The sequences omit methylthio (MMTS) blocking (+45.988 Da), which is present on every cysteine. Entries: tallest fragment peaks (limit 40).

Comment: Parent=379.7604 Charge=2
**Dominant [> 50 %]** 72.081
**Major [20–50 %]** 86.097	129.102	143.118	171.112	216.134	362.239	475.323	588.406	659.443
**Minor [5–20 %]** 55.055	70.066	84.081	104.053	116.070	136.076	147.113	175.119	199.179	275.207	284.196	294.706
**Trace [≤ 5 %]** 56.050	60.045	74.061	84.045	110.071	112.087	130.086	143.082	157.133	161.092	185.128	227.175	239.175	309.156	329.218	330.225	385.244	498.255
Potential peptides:
#1 VALISKK (prob. 99%)
Formula: C35H67N9O9
Theoretical neutral mass: 757.5062 Da
Precursor mass error: +0.1 ppm
Intensity explained: 85%
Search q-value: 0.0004
Protein: Small ribosomal subunit protein uS3 (RPS3, P05750)
Protein positions: 2-8
Protein's organism: Saccharomyces cerevisiae
Observed mass: 757.506 Da
Order not fixed by the main ion series: none
Fragment ions: 60.045 immonium S, 72.081 immonium V, 84.081 immonium K-NH3, 86.097 immonium L/I, 129.102 y1-H2O, 130.086 y1-NH3, 143.118 a2, 147.113 y1, 157.133 internal-AL-CO, 171.112 b2, 185.128 internal-AL, 199.179 internal-LI-CO, 216.134 internal-SK, 227.175 internal-LI, 275.207 y2, 284.196 b3, 294.706 y5²⁺, 329.218 internal-ISK, 330.225 y6²⁺, 362.239 y3, 385.244 internal-ALIS, 475.323 y4, 588.406 y5, 659.443 y6

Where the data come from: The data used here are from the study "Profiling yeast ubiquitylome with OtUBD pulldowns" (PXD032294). Sample: Saccharomyces cerevisiae. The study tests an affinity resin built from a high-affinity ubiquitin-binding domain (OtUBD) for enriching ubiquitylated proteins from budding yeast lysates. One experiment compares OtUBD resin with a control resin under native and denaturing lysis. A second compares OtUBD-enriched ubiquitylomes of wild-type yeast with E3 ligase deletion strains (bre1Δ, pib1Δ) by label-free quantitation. Cleaved with trypsin. Data were collected on Q Exactive.